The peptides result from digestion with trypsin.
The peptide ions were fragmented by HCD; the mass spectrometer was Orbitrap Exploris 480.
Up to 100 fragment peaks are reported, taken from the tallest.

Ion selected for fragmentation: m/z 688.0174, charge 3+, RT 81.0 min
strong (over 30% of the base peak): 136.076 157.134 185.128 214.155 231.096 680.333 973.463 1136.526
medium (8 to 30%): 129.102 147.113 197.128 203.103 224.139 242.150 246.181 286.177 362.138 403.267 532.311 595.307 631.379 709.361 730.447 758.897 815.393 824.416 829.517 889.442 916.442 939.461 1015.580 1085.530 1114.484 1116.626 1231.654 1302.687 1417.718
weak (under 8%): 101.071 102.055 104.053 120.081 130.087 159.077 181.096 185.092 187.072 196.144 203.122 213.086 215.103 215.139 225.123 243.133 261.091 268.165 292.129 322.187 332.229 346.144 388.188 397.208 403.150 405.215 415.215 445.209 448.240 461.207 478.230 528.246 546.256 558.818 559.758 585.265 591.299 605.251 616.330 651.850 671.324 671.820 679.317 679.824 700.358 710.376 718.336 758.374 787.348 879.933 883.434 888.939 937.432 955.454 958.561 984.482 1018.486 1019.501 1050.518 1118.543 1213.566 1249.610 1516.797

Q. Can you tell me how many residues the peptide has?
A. Residue count: 20.

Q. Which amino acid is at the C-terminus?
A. K = lysine.

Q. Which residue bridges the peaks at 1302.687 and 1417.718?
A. Gap: 115.031 | Match: aspartate (D) | Residue mass: 115.027

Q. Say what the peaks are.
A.
147.113	y1 +K
332.229	y3 +GK
403.267	y4 +A
532.311	y5 +E
631.379	y6 +V
730.447	y7 +V
829.517	y8 +V
958.561	y9 +E
1015.580	y10 +G
1116.626	y11 +T
558.818	y11(2+)
1231.654	y12 +D
616.330	y12(2+)
1302.687	y13 +A
651.850	y13(2+)
1417.718	y14 +D
709.361	y14(2+)
1516.797	y15 +V
758.897	y15(2+)
824.416	y16(2+) +M
888.939	y17(2+) +E
939.461	y18(2+) +T
185.128	b2 +AI
286.177	b3 +T
415.215	b4 +E
546.256	b5 +M
129.102	y1-H2O
130.087	y1-NH3
700.358	y14-H2O(2+)
879.933	y17-H2O(2+)
268.165	b3-H2O
397.208	b4-H2O
528.246	b5-H2O
157.134	a2
159.077	int(TG)
187.072	int(DA)
197.128	int(IT-H2O)
203.103	int(TE-CO)
213.086	int(TE-H2O)
215.103	int(VD)
215.139	int(IT)
231.096	int(TE)
261.091	int(EM)
346.144	int(MVD)
362.138	int(TEM)
461.207	int(TEMV)
102.055	Imm-E
104.053	Imm-M
889.442	y17(2+) iso1

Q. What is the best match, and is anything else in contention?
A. AITEMVDADTGEVVVEAGKK, probability 0.99

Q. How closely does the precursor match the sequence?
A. The theoretical m/z is 688.0173, which gives an error of +0.2 ppm.

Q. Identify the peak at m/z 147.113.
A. Assignment for m/z 147.113: y1, i.e. the last residue (K), charge 1+.

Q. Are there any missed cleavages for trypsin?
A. After K19; 1 in total.